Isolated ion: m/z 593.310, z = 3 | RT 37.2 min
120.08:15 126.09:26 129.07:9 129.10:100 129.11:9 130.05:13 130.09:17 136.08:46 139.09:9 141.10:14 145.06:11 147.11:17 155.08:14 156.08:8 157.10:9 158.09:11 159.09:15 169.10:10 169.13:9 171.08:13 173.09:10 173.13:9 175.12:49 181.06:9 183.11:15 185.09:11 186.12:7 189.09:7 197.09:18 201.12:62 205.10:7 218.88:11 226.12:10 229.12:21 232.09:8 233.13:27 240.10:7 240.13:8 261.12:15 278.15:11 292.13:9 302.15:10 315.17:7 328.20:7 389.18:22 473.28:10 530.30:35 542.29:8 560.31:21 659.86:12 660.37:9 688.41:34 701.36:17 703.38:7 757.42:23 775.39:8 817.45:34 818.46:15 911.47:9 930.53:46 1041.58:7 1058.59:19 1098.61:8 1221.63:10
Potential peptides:
1. VESGSPYQLEKSQVAR: 99%
Modified residues: none | Theoretical neutral mass: 1776.9006 Da | Intensity explained: 40% | Bonds covered: 10 of 15 | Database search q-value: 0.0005 | Neutral mass: 1776.908 Da
Fragment matches: immonium R 129.11, immonium Y 136.08, y(1)-NH3 158.09, y(1) 175.12, a(2) 201.12, b(2) 229.12, int(SGS) 232.09, y(3)-NH3 328.20, int(PYQ) 389.18, y(4) 473.28, y(5) 560.31, y(11)++ 659.86, y(6) 688.41, y(12)++ 703.38, y(14)++ 775.39, y(7) 817.45, y(8) 930.53, y(9)-NH3 1041.58, y(9) 1058.59

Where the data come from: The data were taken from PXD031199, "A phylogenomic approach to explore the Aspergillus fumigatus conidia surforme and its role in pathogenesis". Conditions of this sample: material: conidial surface peptides (trypsin shaving); medium: potato dextrose agar. enzyme=trypsin. Spectra from Q Exactive HF.